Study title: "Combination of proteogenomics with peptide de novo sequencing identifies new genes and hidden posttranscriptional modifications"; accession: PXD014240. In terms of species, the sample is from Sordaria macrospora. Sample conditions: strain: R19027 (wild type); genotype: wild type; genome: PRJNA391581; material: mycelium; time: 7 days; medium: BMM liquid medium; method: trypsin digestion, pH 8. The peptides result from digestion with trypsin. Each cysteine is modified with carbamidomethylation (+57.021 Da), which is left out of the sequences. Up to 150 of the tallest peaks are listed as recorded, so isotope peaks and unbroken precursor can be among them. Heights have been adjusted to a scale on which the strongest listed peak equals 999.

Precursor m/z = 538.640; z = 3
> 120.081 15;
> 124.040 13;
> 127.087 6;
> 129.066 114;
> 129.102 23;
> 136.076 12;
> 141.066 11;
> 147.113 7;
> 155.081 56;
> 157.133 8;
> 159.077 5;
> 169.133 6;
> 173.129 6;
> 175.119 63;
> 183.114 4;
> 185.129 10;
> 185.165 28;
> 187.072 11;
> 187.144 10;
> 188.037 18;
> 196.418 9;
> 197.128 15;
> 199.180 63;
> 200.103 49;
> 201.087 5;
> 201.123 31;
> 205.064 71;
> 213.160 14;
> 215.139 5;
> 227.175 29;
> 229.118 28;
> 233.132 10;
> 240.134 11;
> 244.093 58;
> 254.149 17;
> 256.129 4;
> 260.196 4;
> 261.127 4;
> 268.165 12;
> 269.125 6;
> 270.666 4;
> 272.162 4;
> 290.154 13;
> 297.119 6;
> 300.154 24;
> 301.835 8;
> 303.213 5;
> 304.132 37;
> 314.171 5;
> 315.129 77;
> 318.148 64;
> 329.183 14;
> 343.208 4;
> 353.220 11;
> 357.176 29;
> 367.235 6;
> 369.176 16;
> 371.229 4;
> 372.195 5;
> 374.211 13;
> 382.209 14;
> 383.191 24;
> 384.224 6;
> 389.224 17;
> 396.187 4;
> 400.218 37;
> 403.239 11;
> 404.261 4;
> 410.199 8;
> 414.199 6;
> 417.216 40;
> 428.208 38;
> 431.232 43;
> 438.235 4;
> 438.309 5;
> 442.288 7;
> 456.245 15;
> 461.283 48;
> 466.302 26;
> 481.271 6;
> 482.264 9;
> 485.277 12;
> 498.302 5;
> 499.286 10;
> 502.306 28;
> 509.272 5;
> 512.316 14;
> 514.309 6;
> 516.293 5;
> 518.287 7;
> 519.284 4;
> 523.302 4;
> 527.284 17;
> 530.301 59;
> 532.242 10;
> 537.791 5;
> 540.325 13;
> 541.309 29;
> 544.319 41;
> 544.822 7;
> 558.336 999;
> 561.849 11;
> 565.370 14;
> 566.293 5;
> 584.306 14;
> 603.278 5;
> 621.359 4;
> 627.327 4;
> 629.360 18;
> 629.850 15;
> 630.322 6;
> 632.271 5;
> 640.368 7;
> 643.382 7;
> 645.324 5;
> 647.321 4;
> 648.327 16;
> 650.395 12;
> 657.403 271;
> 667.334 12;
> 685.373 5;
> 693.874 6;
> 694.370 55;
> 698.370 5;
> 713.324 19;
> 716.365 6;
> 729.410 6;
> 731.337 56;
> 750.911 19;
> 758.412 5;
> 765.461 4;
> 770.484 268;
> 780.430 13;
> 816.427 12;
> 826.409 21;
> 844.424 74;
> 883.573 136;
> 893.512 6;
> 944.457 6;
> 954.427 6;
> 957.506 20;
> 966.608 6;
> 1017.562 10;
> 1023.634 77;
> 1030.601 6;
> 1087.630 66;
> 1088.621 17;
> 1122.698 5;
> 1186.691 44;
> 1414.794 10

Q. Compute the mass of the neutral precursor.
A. 1612.898 Da, which is the difference m/z − 1.00728 multiplied by 3.

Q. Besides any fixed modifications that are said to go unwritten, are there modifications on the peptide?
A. Yes. Reportable: oxidation on M8.

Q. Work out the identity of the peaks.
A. 127.087 -> int(PG-CO), 129.066 -> b2, 141.066 -> int(GT-H2O), 155.081 -> int(PG), 159.077 -> int(GT), 169.133 -> int(VP-CO), 175.119 -> y1, 185.165 -> int(LV-CO), 187.072 -> int(AD), 197.128 -> int(VP), 199.180 -> int(IL-CO), 200.103 -> b3, 201.123 -> int(DL-CO), 205.064 -> int(GM[Oxidation]), 213.160 -> int(LV), 227.175 -> int(IL), 229.118 -> int(DL), 233.132 -> int(M[Oxidation]I-CO), 244.093 -> int(GAD), 254.149 -> int(VPG), 256.129 -> int(PGT), 261.127 -> int(M[Oxidation]I), 270.666 -> y5-H2O^2, 297.119 -> b4-H2O, 300.154 -> int(ADL), 303.213 -> y2, 304.132 -> int(VGM[Oxidation]), 315.129 -> b4, 318.148 -> int(GM[Oxidation]I), 357.176 -> int(GADL), 367.235 -> int(LVPG), 374.211 -> int(M[Oxidation]IL), 384.224 -> int(PGTK), 400.218 -> a5, 404.261 -> y3, 410.199 -> b5-H2O, 417.216 -> int(LVGM[Oxidation]), 428.208 -> b5, 431.232 -> int(GM[Oxidation]IL), 442.288 -> y8^2, 461.283 -> y4, 499.286 -> a6, 509.272 -> b6-H2O, 512.316 -> y10-CH4SO^2, 527.284 -> b6, 540.325 -> y5-H2O, 541.309 -> y5-NH3, 544.319 -> y10^2, 544.822 -> y10^2 iso1, 558.336 -> y5, 566.293 -> b7-H2O, 584.306 -> b7, 650.395 -> y12^2, 657.403 -> y6, 713.324 -> b8-H2O, 731.337 -> b8, 770.484 -> y7, 780.430 -> b9-CH4SO, 816.427 -> a9, 826.409 -> b9-H2O, 844.424 -> b9, 883.573 -> y8, 893.512 -> b10-CH4SO, 957.506 -> b10, 966.608 -> y9-CH4SO, 1023.634 -> y10-CH4SO, 1030.601 -> y9, 1087.630 -> y10, 1122.698 -> y11-CH4SO, 1186.691 -> y11, 1414.794 -> y13

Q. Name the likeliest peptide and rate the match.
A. {"AGADLVGM[Oxidation]ILVPGTKR": 0.99}

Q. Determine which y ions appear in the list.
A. y1, y2, y3, y4, y5, y6, y7, y8, y9, y10, y11, y12 and y13.

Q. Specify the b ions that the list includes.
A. b2, b3, b4, b5, b6, b7, b8, b9 and b10.